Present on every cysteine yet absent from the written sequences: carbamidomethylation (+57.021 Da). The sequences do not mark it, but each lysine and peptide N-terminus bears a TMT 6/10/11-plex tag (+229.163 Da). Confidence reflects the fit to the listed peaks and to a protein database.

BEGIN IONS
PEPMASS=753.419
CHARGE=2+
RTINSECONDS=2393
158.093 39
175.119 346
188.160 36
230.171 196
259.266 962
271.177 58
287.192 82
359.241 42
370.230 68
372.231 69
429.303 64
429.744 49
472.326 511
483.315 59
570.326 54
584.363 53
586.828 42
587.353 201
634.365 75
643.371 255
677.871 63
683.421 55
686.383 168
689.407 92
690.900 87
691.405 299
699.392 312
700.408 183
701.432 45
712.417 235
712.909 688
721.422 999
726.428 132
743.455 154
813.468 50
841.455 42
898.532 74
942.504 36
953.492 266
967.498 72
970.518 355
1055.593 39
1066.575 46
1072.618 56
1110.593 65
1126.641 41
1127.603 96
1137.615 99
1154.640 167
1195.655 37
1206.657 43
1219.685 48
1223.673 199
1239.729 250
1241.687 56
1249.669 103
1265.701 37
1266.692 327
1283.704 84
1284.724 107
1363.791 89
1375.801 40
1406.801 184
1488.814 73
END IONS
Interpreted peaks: y1 at 175.12, y3 at 359.24, y4 at 472.33, y5 at 587.35, y6 at 743.46, y6^2+ at 372.23, y7^2+ at 429.74, y9 at 1072.62, b1 at 287.19, y1-NH3 at 158.09, y2-NH3 at 271.18, y5-NH3 at 570.33, y6-NH3 at 726.43, y7-NH3 at 841.46, y8-NH3 at 942.50, y9-NH3 at 1055.59, b2-CH4SO at 370.23, b3-CH4SO at 483.32, b4-CH4SO at 584.36, b5-CH4SO at 699.39, b7-CH4SO at 970.52, b9-CH4SO at 1154.64, precursor-CH4SO^2+ at 721.42, intact tag at 230.17
Sequences that fit: {"GM(+15.99)LTDRDIALR": "secure, 99%"}
Molecular formula: C60[13C]4H113N18[15N]O20S
Share of listed intensity explained: 41%
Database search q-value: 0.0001
Protein: CBS domain-containing protein YhcV (yhcV, P54606)
Observed mass: 1504.823 Da
Order not shown by the fragments: L3-T4, A9-L10

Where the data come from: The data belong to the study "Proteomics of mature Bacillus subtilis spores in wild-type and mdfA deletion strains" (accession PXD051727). The biological source of the sample is Bacillus subtilis PY79. Conditions of this sample: strain: PY79; material: mature spores; extract: high pH reversed-phase peptide fraction; fraction: 3. The proteins had been digested by trypsin. Measured on Orbitrap Fusion.